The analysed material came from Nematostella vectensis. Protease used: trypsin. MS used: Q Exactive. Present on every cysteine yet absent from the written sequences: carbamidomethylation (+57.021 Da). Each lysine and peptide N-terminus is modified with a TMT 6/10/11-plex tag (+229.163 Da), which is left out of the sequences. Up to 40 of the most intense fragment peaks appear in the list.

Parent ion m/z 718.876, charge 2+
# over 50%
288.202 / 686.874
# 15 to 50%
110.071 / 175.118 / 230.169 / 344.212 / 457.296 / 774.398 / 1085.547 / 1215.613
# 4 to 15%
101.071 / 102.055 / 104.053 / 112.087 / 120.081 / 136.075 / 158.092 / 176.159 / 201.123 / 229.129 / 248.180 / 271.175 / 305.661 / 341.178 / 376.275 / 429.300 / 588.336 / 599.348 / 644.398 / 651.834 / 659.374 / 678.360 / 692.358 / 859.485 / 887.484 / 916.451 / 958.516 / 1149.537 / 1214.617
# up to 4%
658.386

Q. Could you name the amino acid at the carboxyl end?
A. Arginine, i.e. R.

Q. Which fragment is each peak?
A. 175.118 y1+; 288.202 y2+; 344.212 b1+; 457.296 b2+; 588.336 b3+; 659.374 b4+; 774.398 b5+; 887.484 b6+; 1149.537 b8+; 158.092 y1-NH3+; 271.175 y2-NH3+; 599.348 y5-CH4SO+; 916.451 y8-CH4SO+; 1085.547 b8-CH4SO+; 429.300 a2+; 859.485 a6+; 686.874 p-CH4SO++; 104.053 imm(M); 112.087 imm(R-NH3); 230.169 cleaved tag

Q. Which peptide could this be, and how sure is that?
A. NLMADLM[Oxidation]DLR, probability 99%